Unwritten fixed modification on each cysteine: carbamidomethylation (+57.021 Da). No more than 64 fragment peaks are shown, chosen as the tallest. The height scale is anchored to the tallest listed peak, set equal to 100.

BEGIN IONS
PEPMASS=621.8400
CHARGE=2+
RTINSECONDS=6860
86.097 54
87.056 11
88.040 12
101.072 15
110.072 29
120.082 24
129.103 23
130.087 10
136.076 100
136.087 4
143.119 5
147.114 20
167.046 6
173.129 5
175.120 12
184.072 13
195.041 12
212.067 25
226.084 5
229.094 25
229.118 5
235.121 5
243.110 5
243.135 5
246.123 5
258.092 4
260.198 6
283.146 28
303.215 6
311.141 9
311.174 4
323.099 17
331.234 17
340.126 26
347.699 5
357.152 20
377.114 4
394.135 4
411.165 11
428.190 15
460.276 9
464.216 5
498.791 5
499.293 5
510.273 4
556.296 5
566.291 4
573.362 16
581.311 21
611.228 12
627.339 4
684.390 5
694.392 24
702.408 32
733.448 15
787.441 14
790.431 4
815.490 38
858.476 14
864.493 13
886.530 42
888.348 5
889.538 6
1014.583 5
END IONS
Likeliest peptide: NNQAIELEALK
Assignment confidence: 99%
PTMs: none
Molecular formula: C53H91N15O19
Share of listed intensity explained: 49%
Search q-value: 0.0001
Protein match: Exodeoxyribonuclease 7 large subunit (xseA, O25039)
Location: 386-396
Organism: Helicobacter pylori
Precursor neutral mass: 1241.665 Da
Residues whose order the peaks leave open: none
Peak assignments:
* 86.097 = immonium L/I
* 886.530 = y8
* 815.490 = y7
* 702.408 = y6
* 340.126 = b3-NH3
* 212.067 = b2-NH3
* 229.094 = b2
* 129.103 = y1-H2O
* 147.114 = y1
* 357.152 = b3
* 331.234 = y3
* 573.362 = y5
* 428.190 = b4
* 101.072 = immonium Q
* 87.056 = a1
* 411.165 = b4-NH3
* 130.087 = y1-NH3
* 460.276 = y4
* 260.198 = y2
* 499.293 = y9-H2O²⁺ isotope
* 243.110 = internal-NQ
* 556.296 = y10-NH3²⁺
* 243.135 = internal-IE
* 1014.583 = y9
* 498.791 = y9-H2O²⁺
* 684.390 = y6-H2O

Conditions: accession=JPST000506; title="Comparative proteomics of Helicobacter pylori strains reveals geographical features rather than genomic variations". The sample: organism: Helicobacter pylori. Digestion protease: trypsin.